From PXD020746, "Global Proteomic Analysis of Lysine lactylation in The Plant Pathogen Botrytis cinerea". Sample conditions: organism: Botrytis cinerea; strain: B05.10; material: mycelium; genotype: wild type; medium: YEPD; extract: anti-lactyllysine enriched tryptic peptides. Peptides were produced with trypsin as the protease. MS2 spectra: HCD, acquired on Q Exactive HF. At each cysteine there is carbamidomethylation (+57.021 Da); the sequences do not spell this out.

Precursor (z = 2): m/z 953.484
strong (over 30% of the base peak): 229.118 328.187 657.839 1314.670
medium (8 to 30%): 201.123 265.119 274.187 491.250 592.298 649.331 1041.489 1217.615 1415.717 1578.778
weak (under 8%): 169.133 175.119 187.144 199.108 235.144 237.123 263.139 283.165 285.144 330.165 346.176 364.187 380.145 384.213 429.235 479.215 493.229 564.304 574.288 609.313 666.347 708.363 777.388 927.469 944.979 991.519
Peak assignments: y1 = 175.119, y2 = 274.187, y5 = 649.331, y6 = 777.388, y7 = 991.519, y9 = 1217.615, y9(2+) = 609.313, y10 = 1314.670, y10(2+) = 657.839, y11 = 1415.717, y11(2+) = 708.363, y12 = 1578.778, b2 = 229.118, b3 = 328.187, b4 = 491.250, b5 = 592.298, b5-H2O = 574.288, a2 = 201.123, a5 = 564.304, parent-NH3(2+) = 944.979, TP internal = 199.108, VY-CO internal = 235.144, YT-CO internal = 237.123, VY internal = 263.139, YT internal = 265.119, VYT-H2O internal = 346.176, VYT internal = 364.187, PPEK[hydroxyisobutyryl]Q internal = 666.347
Assignment: DIVYTPPEK[hydroxyisobutyryl]QPYDVR
Reliability: 90%
Mods: hydroxyisobutyrylation on K9; Monoisotopic mass: 1904.9520 Da; Observed mass: 1904.953 Da